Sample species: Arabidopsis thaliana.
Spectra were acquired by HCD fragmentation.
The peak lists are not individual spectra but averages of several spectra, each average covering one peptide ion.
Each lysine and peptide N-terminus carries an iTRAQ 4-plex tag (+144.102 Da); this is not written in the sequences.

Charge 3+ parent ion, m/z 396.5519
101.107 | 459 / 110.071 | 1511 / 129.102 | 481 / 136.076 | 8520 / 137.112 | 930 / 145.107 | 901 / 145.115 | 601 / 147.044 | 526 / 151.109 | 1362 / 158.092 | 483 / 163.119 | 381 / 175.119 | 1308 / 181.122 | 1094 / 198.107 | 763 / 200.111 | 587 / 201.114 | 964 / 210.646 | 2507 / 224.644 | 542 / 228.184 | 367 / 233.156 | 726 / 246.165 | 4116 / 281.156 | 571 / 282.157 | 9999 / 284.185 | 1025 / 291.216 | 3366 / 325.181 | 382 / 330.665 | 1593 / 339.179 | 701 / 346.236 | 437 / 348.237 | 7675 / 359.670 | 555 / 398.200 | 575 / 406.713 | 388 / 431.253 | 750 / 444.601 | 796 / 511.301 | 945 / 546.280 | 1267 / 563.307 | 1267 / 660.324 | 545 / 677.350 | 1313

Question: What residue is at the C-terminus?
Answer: Lysine, written K.

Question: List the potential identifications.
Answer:
- RFDNYGK: 0.99

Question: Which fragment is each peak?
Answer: 136.08 immonium Y, 145.11 intact tag, 151.11 b(1)++, 224.64 b(2)++, 282.16 b(3)++, 291.22 y(1), 330.67 b(4)-NH3++, 339.18 b(4)++, 348.24 y(2), 431.25 b(2)-NH3, 511.30 y(3), 546.28 b(3)-NH3, 563.31 b(3), 660.32 b(4)-NH3, 677.35 b(4)

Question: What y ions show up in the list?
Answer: y1, y2 and y3.